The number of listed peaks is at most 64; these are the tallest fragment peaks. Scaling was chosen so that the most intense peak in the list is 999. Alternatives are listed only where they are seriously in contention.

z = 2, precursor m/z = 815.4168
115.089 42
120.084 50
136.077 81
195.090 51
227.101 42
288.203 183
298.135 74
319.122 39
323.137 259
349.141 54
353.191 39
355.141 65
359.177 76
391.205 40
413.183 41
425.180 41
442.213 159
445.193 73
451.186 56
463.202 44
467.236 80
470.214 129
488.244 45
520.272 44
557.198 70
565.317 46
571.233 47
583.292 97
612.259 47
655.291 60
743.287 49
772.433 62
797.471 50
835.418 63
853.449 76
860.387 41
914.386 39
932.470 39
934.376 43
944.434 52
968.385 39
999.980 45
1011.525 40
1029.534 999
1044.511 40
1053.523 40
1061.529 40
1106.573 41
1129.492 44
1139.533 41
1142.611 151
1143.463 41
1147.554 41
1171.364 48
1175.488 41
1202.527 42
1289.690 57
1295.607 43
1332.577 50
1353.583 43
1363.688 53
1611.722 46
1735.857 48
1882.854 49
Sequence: EPNFLPVTEEADIR
Confidence in the match: 90%
PTMs: none
Calculated mass: 1628.8046 Da
Share of listed intensity explained: 44%
Taxon: Homo sapiens
Peak identities:
115.089 42 none
120.084 50 none
136.077 81 none
195.090 51 none
227.101 42 b2
288.203 183 y2
298.135 74 none
319.122 39 none
323.137 259 b3-H2O
349.141 54 none
353.191 39 none
355.141 65 none
359.177 76 int(PNF)
391.205 40 none
413.183 41 none
425.180 41 none
442.213 159 none
445.193 73 none
451.186 56 none
463.202 44 none
467.236 80 none
470.214 129 b4-H2O
488.244 45 none
520.272 44 none
557.198 70 none
565.317 46 none
571.233 47 none
583.292 97 b5-H2O
612.259 47 none
655.291 60 none
743.287 49 none
772.433 62 none
797.471 50 none
835.418 63 none
853.449 76 none
860.387 41 none
914.386 39 none
932.470 39 y8
934.376 43 none
944.434 52 none
968.385 39 none
999.980 45 none
1011.525 40 y9-H2O
1029.534 999 y9
1044.511 40 none
1053.523 40 none
1061.529 40 none
1106.573 41 none
1129.492 44 none
1139.533 41 b10-NH3
1142.611 151 y10
1143.463 41 none
1147.554 41 none
1171.364 48 none
1175.488 41 none
1202.527 42 none
1289.690 57 y11
1295.607 43 none
1332.577 50 none
1353.583 43 none
1363.688 53 none
1611.722 46 none
1735.857 48 none
1882.854 49 none

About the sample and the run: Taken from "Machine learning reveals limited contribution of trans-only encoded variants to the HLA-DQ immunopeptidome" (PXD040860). Organism of origin: Homo sapiens. Sample details: run type: fraction series; strain: IHW09023; material: HLA-homozygous B lymphoblastoid cells; medium: RPMI with 15% fetal bovine serum and sodium pyruvate; extract: HLA-DQ-bound peptides (SPVL3 antibody affinity eluate); fraction: RP-HPLC fraction 22. No protease digestion was performed before the peptides were measured. What were the spectra measured on? TripleTOF 5600.